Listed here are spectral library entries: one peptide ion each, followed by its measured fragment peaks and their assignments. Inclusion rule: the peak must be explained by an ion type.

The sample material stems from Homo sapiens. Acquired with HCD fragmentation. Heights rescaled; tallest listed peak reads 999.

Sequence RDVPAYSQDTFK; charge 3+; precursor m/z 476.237
141.102 <33> = internal PA-CO
147.113 <98> = y1
169.097 <32> = internal PA
216.098 <57> = internal SQ
234.631 <57> = b4(2+)
272.135 <202> = b2
294.181 <93> = y2
343.209 <91> = a3
371.203 <755> = b3
395.231 <114> = y3
432.171 <47> = internal SQDT
468.258 <45> = b4
510.255 <176> = y4
511.302 <436> = a5
539.294 <999> = b5
620.306 <34> = y5-H2O
621.286 <135> = y5-NH3
638.314 <143> = y5
674.361 <125> = a6
702.356 <186> = b6
707.335 <48> = y6-H2O
725.346 <587> = y6
870.398 <59> = y7-H2O
888.410 <244> = y7
941.438 <29> = y8-H2O
959.441 <56> = y8
Confidence in the match: very high